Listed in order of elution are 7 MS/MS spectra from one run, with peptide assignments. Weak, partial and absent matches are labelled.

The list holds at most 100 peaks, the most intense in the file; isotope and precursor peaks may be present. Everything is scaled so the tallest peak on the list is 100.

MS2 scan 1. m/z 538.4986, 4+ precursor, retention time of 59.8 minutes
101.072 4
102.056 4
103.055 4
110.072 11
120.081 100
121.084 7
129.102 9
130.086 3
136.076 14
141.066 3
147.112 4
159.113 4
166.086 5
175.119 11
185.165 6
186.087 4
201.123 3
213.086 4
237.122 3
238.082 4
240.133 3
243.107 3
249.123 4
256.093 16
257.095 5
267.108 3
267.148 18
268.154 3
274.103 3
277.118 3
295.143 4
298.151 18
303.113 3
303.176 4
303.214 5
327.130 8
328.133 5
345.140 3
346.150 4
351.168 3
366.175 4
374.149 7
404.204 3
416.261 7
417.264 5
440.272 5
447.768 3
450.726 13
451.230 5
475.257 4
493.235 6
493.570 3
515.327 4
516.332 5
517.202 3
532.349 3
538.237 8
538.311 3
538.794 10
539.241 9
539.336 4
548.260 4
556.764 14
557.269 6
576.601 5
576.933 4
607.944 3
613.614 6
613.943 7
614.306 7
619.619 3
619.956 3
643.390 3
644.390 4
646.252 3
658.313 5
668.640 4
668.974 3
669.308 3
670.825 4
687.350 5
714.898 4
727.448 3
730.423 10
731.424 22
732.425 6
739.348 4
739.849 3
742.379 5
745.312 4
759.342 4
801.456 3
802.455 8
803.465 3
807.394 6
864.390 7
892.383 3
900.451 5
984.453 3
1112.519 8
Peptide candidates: {"FFESYHEVPDGTQC(+71.04)HRK": 0.70}
Fragment ions: 101.072 = Q immonium, 102.056 = E immonium, 110.072 = H immonium, 120.081 = F immonium, 121.084 = F immonium isotope, 129.102 = y1-H2O, 130.086 = y1-NH3, 136.076 = Y immonium, 147.112 = y1, 213.086 = int(PD), 249.123 = int(FE-CO), 256.093 = int(DGT-H2O), 257.095 = int(DGT-H2O) isotope, 267.108 = int(HE), 267.148 = a2, 268.154 = a2 isotope, 274.103 = int(DGT), 277.118 = int(FE), 295.143 = b2, 303.113 = int(QC(+71.04)), 303.214 = y2, 366.175 = int(HEV), 440.272 = y3, 450.726 = y7++, 451.230 = y7++ isotope, 493.235 = y12+++, 493.570 = y12+++ isotope, 517.202 = int(ESYH), 548.260 = y9-NH3++, 556.764 = y9++, 557.269 = y9++ isotope, 576.601 = y14+++, 576.933 = y14+++ isotope, 614.306 = y4, 619.619 = y15+++, 619.956 = y15+++ isotope, 668.640 = y16+++, 668.974 = y16+++ isotope, 669.308 = y16+++ 2nd isotope, 670.825 = y11++, 739.348 = y12++, 739.849 = y12++ isotope, 742.379 = y5, 864.390 = y14++, 900.451 = y7, 1112.519 = y9

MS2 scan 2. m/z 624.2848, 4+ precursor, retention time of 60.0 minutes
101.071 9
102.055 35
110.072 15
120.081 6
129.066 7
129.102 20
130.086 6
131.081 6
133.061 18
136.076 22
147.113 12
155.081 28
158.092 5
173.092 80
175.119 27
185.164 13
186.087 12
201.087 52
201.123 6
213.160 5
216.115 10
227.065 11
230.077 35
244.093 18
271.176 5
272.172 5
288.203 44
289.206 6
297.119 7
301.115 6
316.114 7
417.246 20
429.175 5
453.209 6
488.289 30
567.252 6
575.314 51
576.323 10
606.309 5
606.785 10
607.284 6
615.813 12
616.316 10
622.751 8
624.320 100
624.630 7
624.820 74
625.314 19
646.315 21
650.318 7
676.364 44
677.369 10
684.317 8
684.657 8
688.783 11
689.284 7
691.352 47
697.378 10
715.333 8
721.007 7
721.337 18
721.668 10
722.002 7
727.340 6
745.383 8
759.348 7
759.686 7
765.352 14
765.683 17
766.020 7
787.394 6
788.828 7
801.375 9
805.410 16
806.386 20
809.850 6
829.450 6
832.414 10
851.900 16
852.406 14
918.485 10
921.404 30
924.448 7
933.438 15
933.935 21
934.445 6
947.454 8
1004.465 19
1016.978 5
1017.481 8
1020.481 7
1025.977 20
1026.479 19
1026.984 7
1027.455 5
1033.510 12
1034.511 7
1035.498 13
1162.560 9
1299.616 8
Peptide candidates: {"AEDQGQYTC(+71.04)KHEDLETSAELR": 0.75}
Fragment ions: 101.071 = Q immonium, 102.055 = E immonium, 110.072 = H immonium, 136.076 = Y immonium, 158.092 = y1-NH3, 173.092 = a2, 175.119 = y1, 186.087 = int(QG), 201.087 = b2, 244.093 = int(DQ), 271.176 = y2-NH3, 288.203 = y2, 289.206 = y2 isotope, 301.115 = int(DQG), 316.114 = b3, 417.246 = y3, 429.175 = int(DQGQ), 488.289 = y4, 575.314 = y5, 650.318 = y11++, 676.364 = y6, 677.369 = y6 isotope, 684.317 = y17+++, 684.657 = y17+++ isotope, 765.352 = y19+++, 765.683 = y19+++ isotope, 766.020 = y19+++ 2nd isotope, 787.394 = y7-H2O, 788.828 = b13++, 801.375 = y13++, 805.410 = y7, 851.900 = y14++, 852.406 = y14++ isotope, 918.485 = y8, 924.448 = y15-H2O++, 933.438 = y15++, 933.935 = y15++ isotope, 934.445 = y15++ 2nd isotope, 1016.978 = y17-H2O++, 1017.481 = y17-NH3++, 1025.977 = y17++, 1026.479 = y17++ isotope, 1026.984 = y17++ 2nd isotope, 1033.510 = y9, 1034.511 = y9 isotope, 1162.560 = y10, 1299.616 = y11

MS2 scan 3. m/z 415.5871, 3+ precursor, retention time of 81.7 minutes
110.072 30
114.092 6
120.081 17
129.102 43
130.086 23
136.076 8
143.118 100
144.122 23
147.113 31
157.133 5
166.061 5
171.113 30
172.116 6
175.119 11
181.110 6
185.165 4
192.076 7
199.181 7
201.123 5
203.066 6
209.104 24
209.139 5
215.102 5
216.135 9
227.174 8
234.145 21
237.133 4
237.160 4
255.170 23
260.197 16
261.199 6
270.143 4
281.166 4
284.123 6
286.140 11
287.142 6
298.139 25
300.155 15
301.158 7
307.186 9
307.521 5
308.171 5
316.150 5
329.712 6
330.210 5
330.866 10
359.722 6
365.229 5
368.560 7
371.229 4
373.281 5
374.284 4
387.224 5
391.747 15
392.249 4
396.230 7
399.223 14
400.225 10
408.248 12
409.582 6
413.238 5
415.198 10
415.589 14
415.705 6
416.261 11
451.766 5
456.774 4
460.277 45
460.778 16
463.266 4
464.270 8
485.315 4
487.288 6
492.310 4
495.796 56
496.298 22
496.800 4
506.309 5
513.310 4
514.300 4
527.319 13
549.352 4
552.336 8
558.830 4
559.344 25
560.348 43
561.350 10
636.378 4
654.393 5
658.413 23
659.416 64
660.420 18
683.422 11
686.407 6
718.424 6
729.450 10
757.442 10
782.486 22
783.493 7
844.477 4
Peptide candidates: {"(+27.99)-LLAHVRPPVSK": 0.85}
Modified residues: formylation on the N-terminus
Formula: C57H97N17O14
Protein: ATP-dependent 6-phosphofructokinase, muscle type (Pfkm, P47857)
Order taken from the database: none
Fragment ions: 110.072 = H immonium, 114.092 = a1, 129.102 = y1-H2O, 130.086 = y1-NH3, 147.113 = y1, 216.135 = y2-H2O, 227.174 = a2, 234.145 = y2, 237.160 = b2-H2O, 255.170 = b2, 307.186 = y8+++, 307.521 = y8+++ isotope, 308.171 = int(AHV), 330.866 = y9+++, 359.722 = b6++, 368.560 = y10+++, 391.747 = y7++, 392.249 = y7++ isotope, 408.248 = b7++, 409.582 = parent-H2O+++, 413.238 = y4-NH3, 415.589 = parent+++, 451.766 = y8-NH3++, 456.774 = b8++, 460.277 = y8++, 460.778 = y8++ isotope, 463.266 = b4, 464.270 = int(AHVR), 495.796 = y9++, 496.298 = y9++ isotope, 496.800 = y9++ 2nd isotope, 506.309 = b9++, 527.319 = y5, 552.336 = y10++, 683.422 = y6, 782.486 = y7, 783.493 = y7 isotope

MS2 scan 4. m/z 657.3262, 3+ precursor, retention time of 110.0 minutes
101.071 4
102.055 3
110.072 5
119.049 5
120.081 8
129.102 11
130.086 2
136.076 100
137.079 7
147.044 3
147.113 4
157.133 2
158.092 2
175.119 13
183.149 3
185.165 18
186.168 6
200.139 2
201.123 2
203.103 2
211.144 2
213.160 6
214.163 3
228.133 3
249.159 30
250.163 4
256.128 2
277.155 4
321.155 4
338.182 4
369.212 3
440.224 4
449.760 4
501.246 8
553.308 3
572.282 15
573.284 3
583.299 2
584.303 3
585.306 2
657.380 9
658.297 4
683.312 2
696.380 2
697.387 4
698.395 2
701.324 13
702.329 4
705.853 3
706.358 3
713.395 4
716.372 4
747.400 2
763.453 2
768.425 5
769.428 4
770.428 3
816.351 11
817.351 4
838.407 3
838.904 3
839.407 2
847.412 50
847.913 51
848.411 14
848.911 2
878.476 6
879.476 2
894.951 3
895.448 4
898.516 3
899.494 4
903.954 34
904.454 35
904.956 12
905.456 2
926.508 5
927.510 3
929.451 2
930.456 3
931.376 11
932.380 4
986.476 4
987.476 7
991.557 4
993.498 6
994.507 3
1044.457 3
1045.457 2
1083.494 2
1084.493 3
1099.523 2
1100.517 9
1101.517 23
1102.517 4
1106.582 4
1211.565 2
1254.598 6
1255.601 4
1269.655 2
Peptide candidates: {"YLD(-18.01)SVRPLLDDEAYYR": 0.65, "YLDS(-18.01)VRPLLDDEAYYR": 0.20}
Protein: Carnitine O-palmitoyltransferase 1, muscle isoform (Cpt1b, Q924X2)
Fragment ions (first sequence): 102.055 = E immonium, 136.076 = Y immonium, 137.079 = Y immonium isotope, 158.092 = y1-NH3, 175.119 = y1, 183.149 = int(PL-CO), 211.144 = int(PL), 249.159 = a2, 250.163 = a2 isotope, 277.155 = b2, 321.155 = y2-NH3, 338.182 = y2, 440.224 = int(D(-18.01)SVR), 501.246 = y3, 572.282 = y4, 573.284 = y4 isotope, 683.312 = y5-H2O, 701.324 = y5, 702.329 = y5 isotope, 705.853 = y11++, 706.358 = y11++ isotope, 716.372 = b6, 816.351 = y6, 817.351 = y6 isotope, 838.407 = y14-H2O++, 838.904 = y14-H2O++ isotope, 839.407 = y14-H2O++ 2nd isotope, 847.412 = y14++, 847.913 = y14++ isotope, 848.411 = y14++ 2nd isotope, 848.911 = y14++ 3rd isotope, 894.951 = y15-H2O++, 895.448 = y15-NH3++, 898.516 = a8, 903.954 = y15++, 904.454 = y15++ isotope, 904.956 = y15++ 2nd isotope, 905.456 = y15++ 3rd isotope, 926.508 = b8, 927.510 = b8 isotope, 931.376 = y7, 932.380 = y7 isotope, 1044.457 = y8, 1045.457 = y8 isotope, 1254.598 = y10, 1255.601 = y10 isotope, 1269.655 = b11

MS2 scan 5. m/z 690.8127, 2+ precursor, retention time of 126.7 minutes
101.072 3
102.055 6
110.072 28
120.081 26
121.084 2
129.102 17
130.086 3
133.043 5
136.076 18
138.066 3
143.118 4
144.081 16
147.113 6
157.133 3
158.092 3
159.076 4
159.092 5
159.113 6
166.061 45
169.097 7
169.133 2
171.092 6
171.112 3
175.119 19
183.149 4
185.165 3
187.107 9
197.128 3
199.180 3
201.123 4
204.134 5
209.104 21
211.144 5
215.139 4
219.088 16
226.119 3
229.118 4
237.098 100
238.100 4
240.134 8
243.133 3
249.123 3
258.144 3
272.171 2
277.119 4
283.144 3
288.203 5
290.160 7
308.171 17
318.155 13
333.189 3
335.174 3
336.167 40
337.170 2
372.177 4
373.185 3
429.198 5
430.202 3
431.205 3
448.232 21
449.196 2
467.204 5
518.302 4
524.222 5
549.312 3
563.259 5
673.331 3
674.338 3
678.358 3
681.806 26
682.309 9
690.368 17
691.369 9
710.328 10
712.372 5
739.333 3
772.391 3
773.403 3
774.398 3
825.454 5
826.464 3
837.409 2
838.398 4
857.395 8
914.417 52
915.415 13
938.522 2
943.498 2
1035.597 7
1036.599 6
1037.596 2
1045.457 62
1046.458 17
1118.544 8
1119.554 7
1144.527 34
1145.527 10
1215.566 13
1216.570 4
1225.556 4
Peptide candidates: {"(+27.99)-HAVMGFFDC(+57.02)LR": 0.90}
Modified residues: formylation on the N-terminus and carbamidomethylation on C9
Formula: C61H89N17O16S2
Protein: Dehydrogenase/reductase SDR family member 7C (Dhrs7c, Q8CHS7)
Order taken from the database: none
Fragment ions: 110.072 = H immonium, 120.081 = F immonium, 121.084 = F immonium isotope, 133.043 = C(cam) immonium, 138.066 = a1, 143.118 = int(AV-CO), 158.092 = y1-NH3, 166.061 = b1, 171.112 = int(AV), 175.119 = y1, 209.104 = a2, 219.088 = b2-H2O, 237.098 = b2, 238.100 = b2 isotope, 288.203 = y2, 308.171 = a3, 318.155 = b3-H2O, 336.167 = b3, 337.170 = b3 isotope, 429.198 = y6++, 431.205 = y3-NH3, 448.232 = y3, 449.196 = b4-H2O, 467.204 = b4, 524.222 = b5, 563.259 = y4, 681.806 = parent-H2O++, 682.309 = parent-H2O++ isotope, 710.328 = y5, 857.395 = y6, 914.417 = y7, 915.415 = y7 isotope, 1045.457 = y8, 1046.458 = y8 isotope, 1144.527 = y9, 1145.527 = y9 isotope, 1215.566 = y10, 1216.570 = y10 isotope

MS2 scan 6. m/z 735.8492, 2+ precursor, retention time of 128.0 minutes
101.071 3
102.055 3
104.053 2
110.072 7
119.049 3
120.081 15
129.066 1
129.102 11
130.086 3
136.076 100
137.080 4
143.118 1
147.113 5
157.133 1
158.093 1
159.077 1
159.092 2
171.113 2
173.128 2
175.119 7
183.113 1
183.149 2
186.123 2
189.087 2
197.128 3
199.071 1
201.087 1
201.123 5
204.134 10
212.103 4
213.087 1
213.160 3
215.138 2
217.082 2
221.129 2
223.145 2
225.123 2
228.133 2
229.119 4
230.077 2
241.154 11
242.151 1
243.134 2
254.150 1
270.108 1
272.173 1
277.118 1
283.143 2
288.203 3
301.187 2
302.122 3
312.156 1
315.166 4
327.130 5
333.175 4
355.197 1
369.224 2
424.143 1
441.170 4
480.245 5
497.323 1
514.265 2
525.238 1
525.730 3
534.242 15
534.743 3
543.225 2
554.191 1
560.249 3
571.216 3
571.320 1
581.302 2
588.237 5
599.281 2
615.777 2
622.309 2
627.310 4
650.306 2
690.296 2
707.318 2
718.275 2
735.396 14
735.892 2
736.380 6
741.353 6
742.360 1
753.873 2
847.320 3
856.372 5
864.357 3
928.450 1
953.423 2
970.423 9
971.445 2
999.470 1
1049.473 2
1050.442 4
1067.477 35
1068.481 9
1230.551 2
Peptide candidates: {"(+27.99)-VLYPNDNFFEGK": 0.85}
Modified residues: formylation on the N-terminus
Formula: C69H95N15O21
Order taken from the database: V1-L2
Fragment ions: 102.055 = E immonium, 120.081 = F immonium, 129.102 = y1-H2O, 130.086 = y1-NH3, 136.076 = Y immonium, 137.080 = Y immonium isotope, 147.113 = y1, 186.123 = y2-H2O, 204.134 = y2, 212.103 = int(PN), 213.160 = a2, 223.145 = b2-H2O, 230.077 = int(ND), 241.154 = b2, 277.118 = int(FE), 315.166 = y3-H2O, 327.130 = int(PND), 333.175 = y3, 441.170 = int(PNDN), 480.245 = y4, 525.238 = y9-H2O++, 525.730 = y9-NH3++, 534.242 = y9++, 534.743 = y9++ isotope, 588.237 = int(PNDNF), 615.777 = y10++, 627.310 = y5, 741.353 = y6, 742.360 = y6 isotope, 856.372 = y7, 970.423 = y8, 1049.473 = y9-H2O, 1050.442 = y9-NH3, 1067.477 = y9, 1068.481 = y9 isotope, 1230.551 = y10

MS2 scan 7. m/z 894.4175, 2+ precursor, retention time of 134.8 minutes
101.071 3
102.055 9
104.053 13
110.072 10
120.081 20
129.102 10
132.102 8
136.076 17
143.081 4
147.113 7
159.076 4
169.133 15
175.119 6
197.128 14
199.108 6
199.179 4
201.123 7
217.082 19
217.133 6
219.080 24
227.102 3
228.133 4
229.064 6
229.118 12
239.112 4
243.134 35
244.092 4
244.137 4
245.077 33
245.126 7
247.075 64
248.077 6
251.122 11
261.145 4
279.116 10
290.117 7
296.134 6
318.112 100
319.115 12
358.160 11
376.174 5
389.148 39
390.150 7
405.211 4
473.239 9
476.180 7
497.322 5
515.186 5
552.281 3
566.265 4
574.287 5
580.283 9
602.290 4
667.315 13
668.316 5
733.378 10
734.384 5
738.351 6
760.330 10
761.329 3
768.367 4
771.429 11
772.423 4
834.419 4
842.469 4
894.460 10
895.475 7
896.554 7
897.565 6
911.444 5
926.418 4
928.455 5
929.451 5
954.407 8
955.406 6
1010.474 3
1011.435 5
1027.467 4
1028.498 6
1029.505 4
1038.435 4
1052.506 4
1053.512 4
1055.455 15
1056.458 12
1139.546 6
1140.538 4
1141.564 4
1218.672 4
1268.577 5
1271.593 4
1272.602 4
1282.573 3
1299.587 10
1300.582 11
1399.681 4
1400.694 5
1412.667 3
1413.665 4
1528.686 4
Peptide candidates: {"(+27.99)-SMAASGNLGHTPFLDEL": 0.90}
Modified residues: formylation on the N-terminus
Formula: C77H118N20O27S
Protein: Cytochrome b-c1 complex subunit 2, mitochondrial (Uqcrc2, Q9DB77)
Order taken from the database: S1-M2, G6-L8, G9-H10, P12-F13
Fragment ions: 102.055 = E immonium, 104.053 = M immonium, 110.072 = H immonium, 120.081 = F immonium, 132.102 = y1, 143.081 = int(AA), 159.076 = int(AS), 199.108 = int(TP), 201.123 = int(LD-CO), 217.082 = int(DE-CO), 217.133 = int(PF-CO), 219.080 = a2, 228.133 = int(NL), 229.064 = b2-H2O, 229.118 = int(LD), 239.112 = int(HT), 243.134 = y2-H2O, 244.137 = y2-H2O isotope, 245.077 = int(DE), 245.126 = int(PF), 247.075 = b2, 248.077 = b2 isotope, 261.145 = y2, 290.117 = a3, 296.134 = int(GHT), 318.112 = b3, 319.115 = b3 isotope, 358.160 = y3-H2O, 376.174 = y3, 389.148 = b4, 390.150 = b4 isotope, 473.239 = int(PFLD), 476.180 = b5, 515.186 = b6-H2O, 733.378 = y6, 734.384 = y6 isotope, 760.330 = b8, 761.329 = b8 isotope, 834.419 = y7, 926.418 = a10, 954.407 = b10, 955.406 = b10 isotope, 1027.467 = a11, 1028.498 = y9, 1029.505 = y9 isotope, 1038.435 = b11-NH3, 1055.455 = b11, 1056.458 = b11 isotope, 1299.587 = b13, 1300.582 = b13 isotope, 1399.681 = y13, 1400.694 = y13 isotope, 1412.667 = b14, 1413.665 = b14 isotope

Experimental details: The sample derives from Mus musculus. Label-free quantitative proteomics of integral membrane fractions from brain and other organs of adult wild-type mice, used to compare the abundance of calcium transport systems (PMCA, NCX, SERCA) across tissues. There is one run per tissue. Recorded for this sample: genotype: wild type; material: skeletal muscle; extract: integral membrane fraction (carbonate-extracted); time: adult. The digesting enzyme was trypsin.